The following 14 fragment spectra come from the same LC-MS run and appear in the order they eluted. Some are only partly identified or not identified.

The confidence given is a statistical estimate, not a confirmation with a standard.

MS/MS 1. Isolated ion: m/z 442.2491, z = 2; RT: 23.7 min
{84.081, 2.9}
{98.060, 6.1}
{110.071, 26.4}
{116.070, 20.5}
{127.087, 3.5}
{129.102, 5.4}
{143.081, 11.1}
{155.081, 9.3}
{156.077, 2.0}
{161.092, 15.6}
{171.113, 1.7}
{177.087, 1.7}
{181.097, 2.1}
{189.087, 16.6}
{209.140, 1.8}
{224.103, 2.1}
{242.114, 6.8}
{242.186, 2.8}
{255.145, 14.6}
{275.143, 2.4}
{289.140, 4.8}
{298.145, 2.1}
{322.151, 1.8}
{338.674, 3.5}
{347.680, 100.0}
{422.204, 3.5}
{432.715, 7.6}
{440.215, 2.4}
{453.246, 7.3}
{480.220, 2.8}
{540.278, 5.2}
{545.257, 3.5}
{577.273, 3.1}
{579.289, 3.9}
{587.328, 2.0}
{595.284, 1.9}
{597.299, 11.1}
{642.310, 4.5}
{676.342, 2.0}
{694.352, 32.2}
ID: KLPPPSSSA [65%]
Fragment ions:
immonium K-17: 84.08
y2: 177.09
b2: 242.19
y6: 545.26
y7: 642.31

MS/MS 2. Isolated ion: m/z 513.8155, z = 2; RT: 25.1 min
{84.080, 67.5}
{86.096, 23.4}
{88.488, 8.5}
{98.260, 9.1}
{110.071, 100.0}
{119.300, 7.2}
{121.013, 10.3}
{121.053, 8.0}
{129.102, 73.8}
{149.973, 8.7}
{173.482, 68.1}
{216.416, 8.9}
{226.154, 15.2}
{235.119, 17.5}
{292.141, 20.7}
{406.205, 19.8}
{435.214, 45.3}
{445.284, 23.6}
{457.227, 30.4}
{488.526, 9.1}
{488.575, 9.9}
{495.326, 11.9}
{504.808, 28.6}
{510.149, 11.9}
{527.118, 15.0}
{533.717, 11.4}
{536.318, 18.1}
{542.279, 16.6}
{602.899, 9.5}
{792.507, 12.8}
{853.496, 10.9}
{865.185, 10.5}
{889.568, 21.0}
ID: unidentified

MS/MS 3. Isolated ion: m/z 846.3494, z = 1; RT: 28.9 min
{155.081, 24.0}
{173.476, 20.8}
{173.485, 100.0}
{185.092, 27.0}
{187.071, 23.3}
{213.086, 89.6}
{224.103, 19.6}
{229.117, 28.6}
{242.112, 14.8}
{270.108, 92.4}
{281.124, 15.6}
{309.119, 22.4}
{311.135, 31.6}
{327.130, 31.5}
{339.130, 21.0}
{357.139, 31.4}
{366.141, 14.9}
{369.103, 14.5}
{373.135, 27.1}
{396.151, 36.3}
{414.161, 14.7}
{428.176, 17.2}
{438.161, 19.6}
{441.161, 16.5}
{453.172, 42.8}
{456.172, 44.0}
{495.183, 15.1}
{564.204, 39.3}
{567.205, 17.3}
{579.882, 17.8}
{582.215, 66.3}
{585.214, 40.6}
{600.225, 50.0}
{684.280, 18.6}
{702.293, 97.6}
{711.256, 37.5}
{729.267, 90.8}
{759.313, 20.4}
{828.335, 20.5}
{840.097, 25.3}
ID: SGPDGGEEV [99%]
Mods: none | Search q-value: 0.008
Fragment ions:
int GP: 155.08
int PD-28: 185.09
int GE: 187.07
int PD: 213.09
y2-18: 229.12
b3: 242.11
int GPD: 270.11
int GPDG: 327.13
b4-18: 339.13
b4: 357.14
int GGEE: 373.14
b5-18: 396.15
b5: 414.16
b6-18: 453.17
int PDGGE: 456.17
b7-18: 582.22
int PDGGEE: 585.21
b7: 600.23
y7-18: 684.28
y7: 702.29
b8-18: 711.26
b8: 729.27
y8: 759.31
p-18: 828.34

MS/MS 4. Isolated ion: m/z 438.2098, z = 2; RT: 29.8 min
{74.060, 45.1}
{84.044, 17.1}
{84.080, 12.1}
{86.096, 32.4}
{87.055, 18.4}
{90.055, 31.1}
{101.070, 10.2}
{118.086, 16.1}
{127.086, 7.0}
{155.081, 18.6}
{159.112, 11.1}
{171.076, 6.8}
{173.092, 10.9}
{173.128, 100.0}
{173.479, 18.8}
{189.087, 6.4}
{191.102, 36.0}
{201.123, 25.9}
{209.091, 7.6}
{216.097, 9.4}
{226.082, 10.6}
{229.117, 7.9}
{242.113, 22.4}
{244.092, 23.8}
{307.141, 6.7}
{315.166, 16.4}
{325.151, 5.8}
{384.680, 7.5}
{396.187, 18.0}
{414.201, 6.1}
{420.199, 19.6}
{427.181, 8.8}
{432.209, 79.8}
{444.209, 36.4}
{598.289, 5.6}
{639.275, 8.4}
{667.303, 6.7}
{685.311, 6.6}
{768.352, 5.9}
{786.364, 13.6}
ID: SLNEPGSTA [95%]
Mods: none | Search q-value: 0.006
Fragment ions:
immonium T: 74.06
immonium E-18: 84.04
immonium L/I: 86.10
immonium N: 87.06
y1: 90.06
int PG-28: 127.09
int PG: 155.08
int ST-18: 171.08
y2-18: 173.09
a2: 173.13
int ST: 189.09
y2: 191.10
b2: 201.12
int NE-28: 216.10
int NE-18: 226.08
int PGS: 242.11
int NE: 244.09
b3: 315.17
y5-18: 414.20
b4-17: 427.18
y5: 432.21
b4: 444.21
b6: 598.29
b7-18: 667.30
b7: 685.31
b8-18: 768.35
b8: 786.36

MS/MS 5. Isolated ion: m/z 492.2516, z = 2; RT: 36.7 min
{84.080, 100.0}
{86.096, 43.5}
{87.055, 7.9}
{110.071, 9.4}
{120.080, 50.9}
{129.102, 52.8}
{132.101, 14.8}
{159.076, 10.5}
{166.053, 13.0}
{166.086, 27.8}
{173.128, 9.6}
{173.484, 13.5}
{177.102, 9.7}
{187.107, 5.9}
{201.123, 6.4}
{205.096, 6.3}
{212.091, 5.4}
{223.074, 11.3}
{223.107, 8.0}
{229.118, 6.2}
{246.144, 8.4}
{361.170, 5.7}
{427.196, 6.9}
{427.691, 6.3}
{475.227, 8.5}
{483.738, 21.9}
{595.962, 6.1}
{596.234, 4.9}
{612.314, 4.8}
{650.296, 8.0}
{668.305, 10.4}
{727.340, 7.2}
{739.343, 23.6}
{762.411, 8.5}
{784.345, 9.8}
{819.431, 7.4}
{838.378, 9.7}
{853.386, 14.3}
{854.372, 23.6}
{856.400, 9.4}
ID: KQDKGGFGF [95%]
Mods: none | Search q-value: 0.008
Fragment ions:
immonium K-17: 84.08
immonium F: 120.08
y1: 166.09
y2-18: 205.10
y2: 223.11
y4: 427.20
p-17^2+: 483.74
y6: 612.31
y7: 727.34
y8-17: 838.38

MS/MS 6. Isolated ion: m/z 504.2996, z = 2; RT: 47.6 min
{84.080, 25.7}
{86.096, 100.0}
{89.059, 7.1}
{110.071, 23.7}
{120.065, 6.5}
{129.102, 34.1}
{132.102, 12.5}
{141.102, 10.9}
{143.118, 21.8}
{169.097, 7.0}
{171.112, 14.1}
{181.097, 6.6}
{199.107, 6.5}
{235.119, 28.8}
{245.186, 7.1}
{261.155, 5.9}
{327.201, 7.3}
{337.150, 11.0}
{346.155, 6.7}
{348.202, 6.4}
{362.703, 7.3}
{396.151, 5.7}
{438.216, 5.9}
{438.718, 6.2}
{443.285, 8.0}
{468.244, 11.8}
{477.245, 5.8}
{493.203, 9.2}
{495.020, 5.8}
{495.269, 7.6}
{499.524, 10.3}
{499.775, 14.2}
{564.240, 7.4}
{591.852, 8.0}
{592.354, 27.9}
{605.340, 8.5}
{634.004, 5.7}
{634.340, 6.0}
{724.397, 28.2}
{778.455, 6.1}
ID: VAIPLHASSL [15%]; else GLLPHIEKT [10%]
Fragment ions, taking the likeliest candidate:
immonium L/I: 86.10
immonium H: 110.07
y1: 132.10
a2: 143.12
b2: 171.11
int PLH: 348.20
y7^2+: 362.70
y7: 724.40

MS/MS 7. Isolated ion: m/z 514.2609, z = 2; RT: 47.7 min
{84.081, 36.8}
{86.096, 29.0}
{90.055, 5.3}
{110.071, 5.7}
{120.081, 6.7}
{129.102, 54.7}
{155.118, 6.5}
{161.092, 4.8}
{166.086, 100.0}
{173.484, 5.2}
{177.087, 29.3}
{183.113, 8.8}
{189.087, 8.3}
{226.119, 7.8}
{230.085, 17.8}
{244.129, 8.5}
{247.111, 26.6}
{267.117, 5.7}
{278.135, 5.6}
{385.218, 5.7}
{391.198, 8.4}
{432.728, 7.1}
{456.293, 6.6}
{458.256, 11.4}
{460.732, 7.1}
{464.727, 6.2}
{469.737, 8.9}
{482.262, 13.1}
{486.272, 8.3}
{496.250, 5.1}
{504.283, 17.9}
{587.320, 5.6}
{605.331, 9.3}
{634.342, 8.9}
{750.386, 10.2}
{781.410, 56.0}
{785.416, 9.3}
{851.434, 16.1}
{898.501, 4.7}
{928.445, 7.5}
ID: VM[Oxidation]FDKTGTI [80%]
Fragment ions:
immonium K-17: 84.08
immonium L/I: 86.10
immonium F: 120.08
b2-64: 183.11
b2: 247.11
int FDK: 391.20
y8-64^2+: 432.73
y8^2+: 464.73
p-64^2+: 482.26
y6: 634.34
y7: 781.41
y8: 928.45

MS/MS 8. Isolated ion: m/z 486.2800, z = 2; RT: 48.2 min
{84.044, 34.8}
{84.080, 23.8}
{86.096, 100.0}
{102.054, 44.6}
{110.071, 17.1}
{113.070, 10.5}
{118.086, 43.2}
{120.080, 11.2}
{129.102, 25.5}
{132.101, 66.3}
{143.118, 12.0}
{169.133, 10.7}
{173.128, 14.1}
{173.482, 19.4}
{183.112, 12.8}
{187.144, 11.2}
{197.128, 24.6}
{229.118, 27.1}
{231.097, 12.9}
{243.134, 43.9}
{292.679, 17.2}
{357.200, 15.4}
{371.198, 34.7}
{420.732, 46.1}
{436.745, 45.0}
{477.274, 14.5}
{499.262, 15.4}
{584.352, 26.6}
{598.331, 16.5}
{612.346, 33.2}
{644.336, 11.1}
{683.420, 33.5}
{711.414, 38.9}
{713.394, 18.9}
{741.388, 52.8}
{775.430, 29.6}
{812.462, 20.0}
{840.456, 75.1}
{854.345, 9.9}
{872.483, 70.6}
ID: VPTRGSLEL [90%]
Mods: none | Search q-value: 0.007
Fragment ions:
immonium E-18: 84.04
immonium L/I: 86.10
immonium E: 102.05
y1: 132.10
a2: 169.13
b2: 197.13
y2-18: 243.13
b8^2+: 420.73
y8^2+: 436.75
p-18^2+: 477.27
int PTRGS: 499.26
b6: 598.33
int PTRGSL: 612.35
a7: 683.42
b7: 711.41
y7: 775.43
a8: 812.46
b8: 840.46
y8: 872.48

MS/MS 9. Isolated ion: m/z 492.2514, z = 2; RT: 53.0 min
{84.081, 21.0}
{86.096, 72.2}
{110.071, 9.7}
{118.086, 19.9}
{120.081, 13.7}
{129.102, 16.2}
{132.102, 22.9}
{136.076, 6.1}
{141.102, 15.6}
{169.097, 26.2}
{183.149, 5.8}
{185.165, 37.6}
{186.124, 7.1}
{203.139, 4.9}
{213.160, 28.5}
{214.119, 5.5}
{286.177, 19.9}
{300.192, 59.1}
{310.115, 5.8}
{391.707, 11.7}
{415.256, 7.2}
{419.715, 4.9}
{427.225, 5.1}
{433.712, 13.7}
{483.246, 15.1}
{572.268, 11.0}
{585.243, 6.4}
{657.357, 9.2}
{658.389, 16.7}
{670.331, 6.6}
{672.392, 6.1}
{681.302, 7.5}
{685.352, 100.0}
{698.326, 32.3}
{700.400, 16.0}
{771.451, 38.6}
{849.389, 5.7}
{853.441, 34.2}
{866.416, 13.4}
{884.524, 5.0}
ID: FQDHGLPAV [45%]
Fragment ions:
immonium L/I: 86.10
immonium H: 110.07
y1: 118.09
immonium F: 120.08
y3: 286.18
int DHG: 310.12
b8^2+: 433.71
p-18^2+: 483.25
b5: 585.24
a6: 670.33
b6-17: 681.30
b6: 698.33
b8-17: 849.39
b8: 866.42

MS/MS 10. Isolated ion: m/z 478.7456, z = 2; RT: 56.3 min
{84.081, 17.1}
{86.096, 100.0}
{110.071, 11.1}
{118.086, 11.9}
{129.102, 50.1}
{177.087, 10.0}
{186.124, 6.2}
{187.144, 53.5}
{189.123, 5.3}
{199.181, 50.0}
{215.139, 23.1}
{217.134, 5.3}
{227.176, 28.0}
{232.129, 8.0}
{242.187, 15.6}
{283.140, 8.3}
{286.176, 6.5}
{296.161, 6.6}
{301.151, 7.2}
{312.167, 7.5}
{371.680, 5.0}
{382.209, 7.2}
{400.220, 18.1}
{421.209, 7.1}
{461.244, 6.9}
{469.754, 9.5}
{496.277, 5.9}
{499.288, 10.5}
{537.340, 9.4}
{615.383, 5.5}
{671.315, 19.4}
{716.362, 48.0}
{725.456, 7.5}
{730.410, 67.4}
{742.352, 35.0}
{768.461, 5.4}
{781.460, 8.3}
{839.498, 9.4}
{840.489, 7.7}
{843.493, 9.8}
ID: TIAPDFHGV [70%]
Fragment ions:
immonium L/I: 86.10
immonium H: 110.07
y1: 118.09
a2: 187.14
b2: 215.14
b3: 286.18
y3: 312.17
y7^2+: 371.68
y6: 671.32
y7: 742.35
Probably co-isolated: LLDGKVVNV [z=2] - b2 227.18, y2 232.13, y6 615.38, b7 725.46, y7 730.41, b8 839.50, y8 843.49

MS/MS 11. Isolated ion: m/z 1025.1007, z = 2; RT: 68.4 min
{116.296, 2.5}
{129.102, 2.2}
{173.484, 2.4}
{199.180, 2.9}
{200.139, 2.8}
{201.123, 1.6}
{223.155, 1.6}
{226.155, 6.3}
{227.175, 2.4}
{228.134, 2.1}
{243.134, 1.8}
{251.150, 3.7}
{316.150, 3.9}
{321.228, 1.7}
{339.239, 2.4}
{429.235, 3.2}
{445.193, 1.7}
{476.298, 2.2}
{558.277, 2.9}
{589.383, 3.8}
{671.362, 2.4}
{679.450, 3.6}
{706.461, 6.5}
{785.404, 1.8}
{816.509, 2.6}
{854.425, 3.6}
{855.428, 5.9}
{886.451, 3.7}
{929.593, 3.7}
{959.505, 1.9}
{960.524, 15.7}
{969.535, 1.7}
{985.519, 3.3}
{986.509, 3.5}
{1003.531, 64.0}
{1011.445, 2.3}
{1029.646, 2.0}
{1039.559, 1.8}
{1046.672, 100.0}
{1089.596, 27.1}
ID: no confident match

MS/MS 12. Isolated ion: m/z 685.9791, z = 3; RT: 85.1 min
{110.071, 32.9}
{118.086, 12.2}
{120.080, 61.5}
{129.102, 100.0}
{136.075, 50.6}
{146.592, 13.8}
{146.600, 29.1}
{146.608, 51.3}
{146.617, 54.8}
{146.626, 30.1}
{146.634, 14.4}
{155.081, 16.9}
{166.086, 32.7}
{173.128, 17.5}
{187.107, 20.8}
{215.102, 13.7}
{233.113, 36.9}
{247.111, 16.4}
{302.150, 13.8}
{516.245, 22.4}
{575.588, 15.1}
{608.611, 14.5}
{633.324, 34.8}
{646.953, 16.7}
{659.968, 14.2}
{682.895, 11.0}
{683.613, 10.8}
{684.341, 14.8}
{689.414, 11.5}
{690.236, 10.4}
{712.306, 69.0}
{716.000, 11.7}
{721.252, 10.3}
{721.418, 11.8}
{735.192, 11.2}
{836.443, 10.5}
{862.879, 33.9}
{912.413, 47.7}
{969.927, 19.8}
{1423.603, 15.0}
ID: unassigned

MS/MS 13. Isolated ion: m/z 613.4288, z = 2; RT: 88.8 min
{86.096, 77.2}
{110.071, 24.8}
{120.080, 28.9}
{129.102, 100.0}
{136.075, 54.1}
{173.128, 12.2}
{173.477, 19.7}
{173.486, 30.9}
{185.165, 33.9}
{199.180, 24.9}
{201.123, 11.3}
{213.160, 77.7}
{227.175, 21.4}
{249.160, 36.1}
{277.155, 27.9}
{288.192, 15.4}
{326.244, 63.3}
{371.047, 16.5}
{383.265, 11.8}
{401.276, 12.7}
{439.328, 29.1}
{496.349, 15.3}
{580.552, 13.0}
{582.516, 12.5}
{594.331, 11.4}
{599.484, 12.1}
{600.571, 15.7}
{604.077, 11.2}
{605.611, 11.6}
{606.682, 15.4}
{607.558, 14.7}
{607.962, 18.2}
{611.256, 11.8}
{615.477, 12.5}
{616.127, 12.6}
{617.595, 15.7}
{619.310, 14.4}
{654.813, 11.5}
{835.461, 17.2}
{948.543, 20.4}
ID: none found

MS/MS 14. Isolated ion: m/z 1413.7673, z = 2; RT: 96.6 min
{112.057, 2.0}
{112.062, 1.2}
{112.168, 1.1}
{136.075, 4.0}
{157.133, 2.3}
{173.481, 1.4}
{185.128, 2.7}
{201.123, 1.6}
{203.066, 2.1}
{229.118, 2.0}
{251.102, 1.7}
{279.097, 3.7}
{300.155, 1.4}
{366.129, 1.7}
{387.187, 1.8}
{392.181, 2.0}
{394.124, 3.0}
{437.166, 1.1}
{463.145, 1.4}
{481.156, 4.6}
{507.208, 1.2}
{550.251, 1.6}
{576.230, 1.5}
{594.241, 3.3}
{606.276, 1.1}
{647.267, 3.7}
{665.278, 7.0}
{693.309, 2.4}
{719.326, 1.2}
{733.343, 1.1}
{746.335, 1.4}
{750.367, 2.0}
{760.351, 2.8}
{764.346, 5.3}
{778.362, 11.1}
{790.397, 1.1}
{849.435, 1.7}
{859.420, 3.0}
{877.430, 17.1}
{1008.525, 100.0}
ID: no confident match

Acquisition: Species: Homo sapiens. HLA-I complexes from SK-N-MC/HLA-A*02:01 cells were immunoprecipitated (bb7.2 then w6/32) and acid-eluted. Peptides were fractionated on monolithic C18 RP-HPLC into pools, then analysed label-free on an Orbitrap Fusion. Sample details: run type: fraction series; strain: SK-N-MC expressing HLA-A*02:01; material: cells; health: Ewing sarcoma; treatment: interferon gamma; dose: 100 IU/mL; time: 24 h; extract: HLA class I peptides (bb7.2 immunoprecipitation); fraction: 8. No protease step here; the peptides were measured undigested. The mass spectrometer used was Orbitrap Fusion, with HCD as the fragmentation method.